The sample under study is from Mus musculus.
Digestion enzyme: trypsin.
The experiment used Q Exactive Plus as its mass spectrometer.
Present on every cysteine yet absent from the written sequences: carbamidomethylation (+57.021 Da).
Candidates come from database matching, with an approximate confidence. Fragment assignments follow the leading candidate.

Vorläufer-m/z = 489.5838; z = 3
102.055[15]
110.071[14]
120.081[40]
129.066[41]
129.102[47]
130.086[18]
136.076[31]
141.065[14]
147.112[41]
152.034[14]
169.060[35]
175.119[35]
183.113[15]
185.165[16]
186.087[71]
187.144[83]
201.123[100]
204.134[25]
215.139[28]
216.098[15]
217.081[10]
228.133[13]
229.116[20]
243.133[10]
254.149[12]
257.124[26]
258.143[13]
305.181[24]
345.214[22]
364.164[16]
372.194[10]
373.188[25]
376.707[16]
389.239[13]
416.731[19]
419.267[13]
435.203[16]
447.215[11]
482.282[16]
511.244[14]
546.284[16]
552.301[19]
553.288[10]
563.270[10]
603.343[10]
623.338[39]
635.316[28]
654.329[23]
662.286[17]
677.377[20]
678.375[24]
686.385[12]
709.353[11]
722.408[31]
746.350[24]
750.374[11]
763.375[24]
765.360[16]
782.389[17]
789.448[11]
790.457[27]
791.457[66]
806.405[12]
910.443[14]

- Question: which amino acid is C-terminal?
  R, that is, arginine.

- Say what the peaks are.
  [(175.119, "y1"), (482.282, "y4"), (654.329, "y6"), (782.389, "y7"), (910.443, "y8"), (563.270, "y10^2"), (229.116, "b2"), (765.360, "y7-NH3"), (447.215, "y8-NH3^2"), (511.244, "y9-NH3^2"), (201.123, "a2"), (110.071, "immonium H")]

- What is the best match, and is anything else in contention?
  1. DILSQQQGDHVAR, 99%
Probably co-isolated: AGQVAYLEK, charge 2, m/z 489.77; its peaks: b2 129.066, y1 147.112, b3 257.124, y3 389.239, y4 552.301, y5 623.338, y6 722.408